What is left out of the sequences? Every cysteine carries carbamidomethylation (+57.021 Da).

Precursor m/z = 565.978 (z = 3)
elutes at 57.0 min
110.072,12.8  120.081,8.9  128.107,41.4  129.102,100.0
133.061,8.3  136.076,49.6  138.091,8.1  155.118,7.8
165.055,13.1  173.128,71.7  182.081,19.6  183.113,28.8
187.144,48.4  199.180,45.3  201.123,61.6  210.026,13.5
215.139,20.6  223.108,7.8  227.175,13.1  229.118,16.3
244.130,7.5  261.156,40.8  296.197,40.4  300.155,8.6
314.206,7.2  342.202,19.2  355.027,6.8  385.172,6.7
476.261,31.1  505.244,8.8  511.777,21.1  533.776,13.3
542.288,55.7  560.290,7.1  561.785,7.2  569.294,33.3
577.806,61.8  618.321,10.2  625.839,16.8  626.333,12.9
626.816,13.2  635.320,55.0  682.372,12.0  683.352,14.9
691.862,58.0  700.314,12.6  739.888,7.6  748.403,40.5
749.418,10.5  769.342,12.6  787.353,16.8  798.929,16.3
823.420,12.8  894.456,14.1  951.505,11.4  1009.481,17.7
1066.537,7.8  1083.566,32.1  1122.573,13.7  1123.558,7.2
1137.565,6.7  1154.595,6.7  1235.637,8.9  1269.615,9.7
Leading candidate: VTIIDAPGHRDFIKN
Match confidence: near certain
PTMs: none | Molecular formula: C76H122N22O22 | Neutral mass: 1694.912 Da | Specificity: one end was not made by the enzyme | Order taken from the database: P7-I13
Assigned peaks: 133.06 = y(1) +N | 261.16 = y(2) +K | 1083.57 = y(9) | 542.29 = y(9)^2+ | 1154.60 = y(10) +A | 577.81 = y(10)^2+ | 635.32 = y(11)^2+ +D | 691.86 = y(12)^2+ +I | 748.40 = y(13)^2+ +I | 798.93 = y(14)^2+ +T | 201.12 = b(2) +VT | 314.21 = b(3) +I | 244.13 = y(2)-NH3 | 618.32 = y(5)-H2O | 1066.54 = y(9)-NH3 | 533.78 = y(9)-NH3^2+ | 569.29 = y(10)-NH3^2+ | 683.35 = y(12)-NH3^2+ | 739.89 = y(13)-NH3^2+ | 183.11 = b(2)-H2O | 296.20 = b(3)-H2O | 749.42 = b(8)-H2O | 173.13 = a(2) | 187.14 = internal TI-CO | 199.18 = internal II-CO | 215.14 = internal TI | 227.18 = internal II | 229.12 = internal ID | 300.16 = internal IDA | 342.20 = internal IID | 110.07 = Imm-H | 120.08 = Imm-F

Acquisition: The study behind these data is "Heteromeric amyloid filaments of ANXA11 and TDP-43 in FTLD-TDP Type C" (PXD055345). Biological source: Homo sapiens. Conditions of this sample: material: prefrontal cortex, sarkosyl-insoluble filament extract; clinical group: FTLD-TDP type C; extract: sarkosyl-insoluble, chymotrypsin digest; fraction: 4. Enzyme used for proteolysis: chymotrypsin. MS/MS on Q Exactive Plus, fragmentation by HCD.